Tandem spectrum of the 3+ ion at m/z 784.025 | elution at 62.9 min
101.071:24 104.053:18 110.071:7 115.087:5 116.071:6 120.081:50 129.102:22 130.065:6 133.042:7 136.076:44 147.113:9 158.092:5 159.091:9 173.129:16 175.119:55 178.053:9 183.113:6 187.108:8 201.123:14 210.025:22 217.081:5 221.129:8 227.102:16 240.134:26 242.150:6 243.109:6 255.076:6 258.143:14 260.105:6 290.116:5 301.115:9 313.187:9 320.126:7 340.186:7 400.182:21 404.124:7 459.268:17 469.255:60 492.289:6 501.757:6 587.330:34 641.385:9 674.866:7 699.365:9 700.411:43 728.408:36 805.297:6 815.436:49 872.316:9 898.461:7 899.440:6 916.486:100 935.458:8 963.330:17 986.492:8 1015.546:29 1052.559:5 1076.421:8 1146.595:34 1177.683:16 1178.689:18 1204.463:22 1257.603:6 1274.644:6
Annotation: 101.071 is a2; 104.053 is imm. M; 133.042 is imm. C(cam); 158.092 is a3; 173.129 is internal VT-CO; 175.119 is y1; 183.113 is internal VT-H2O; 201.123 is internal VT; 217.081 is internal TD; 242.150 is internal IQ; 243.109 is internal QN; 260.105 is internal VC[+57.0215]; 301.115 is b4; 400.182 is b5; 404.124 is internal C[+57.0215]QD; 459.268 is y4; 587.330 is y5; 700.411 is y6; 815.436 is y7; 916.486 is y8; 963.330 is b9; 1015.546 is y9; 1076.421 is b10; 1146.595 is y10; 1204.463 is b11; 1274.644 is y11
Top candidate: AGGDVC[+57.0215]QDC[+57.0215]IQMVTDIQNAVR
P(correct): 99%
Elemental formula: C93H156N30O35S3 | Bonds covered: 12 of 20 | Source protein: Prosaposin (PSAP, A0ABI7YHN0) | Protein positions: 240-260 | Taxon: Felis catus

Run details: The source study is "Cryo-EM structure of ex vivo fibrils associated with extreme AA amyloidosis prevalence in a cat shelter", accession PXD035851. Species of origin: Felis catus. Sample details: strain: domestic short hair; material: kidney; health: AA amyloidosis with renal failure; setting: animal shelter. Digestion protease: trypsin. The instrument in this experiment was Q Exactive; ions were fragmented by HCD.